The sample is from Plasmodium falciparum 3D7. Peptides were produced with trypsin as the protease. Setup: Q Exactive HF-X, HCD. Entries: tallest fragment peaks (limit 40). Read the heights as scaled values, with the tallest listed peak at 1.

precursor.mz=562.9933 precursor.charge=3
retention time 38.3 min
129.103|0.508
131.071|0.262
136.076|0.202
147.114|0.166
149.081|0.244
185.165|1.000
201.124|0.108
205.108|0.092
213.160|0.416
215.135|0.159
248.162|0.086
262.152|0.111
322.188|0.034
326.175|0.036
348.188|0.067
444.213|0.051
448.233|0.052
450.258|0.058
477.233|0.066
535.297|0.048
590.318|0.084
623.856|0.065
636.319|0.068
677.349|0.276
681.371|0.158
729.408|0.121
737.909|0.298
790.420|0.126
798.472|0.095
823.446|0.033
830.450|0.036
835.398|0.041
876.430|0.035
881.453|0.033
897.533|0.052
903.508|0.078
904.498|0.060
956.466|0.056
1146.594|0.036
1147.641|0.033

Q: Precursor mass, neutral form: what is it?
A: 1685.958 Da, calculated as (m/z − 1.00728) × 3.

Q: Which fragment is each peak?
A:
147.114  y1+ +K
348.188  y3+ +NS
477.233  y4+ +E
590.318  y5+ +L
677.349  y6+ +S
790.420  y7+ +I
903.508  y8+ +L
737.909  y13++
213.160  b2+ +VL
897.533  b8+
129.103  y1-H2O+
729.408  y13-NH3++
185.165  a2+
201.124  int(IS)
444.213  int(AEKD)

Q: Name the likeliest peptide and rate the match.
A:
* VLAEKDKLISLENSK 99%

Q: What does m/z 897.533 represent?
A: The signal at m/z 897.533 corresponds to b8+, namely the first 8 residues (VLAEKDKL), charge 1+.

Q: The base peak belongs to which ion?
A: m/z 185.165 is labelled a2+, which refers to the first 2 residues (VL), charge 1+, minus CO.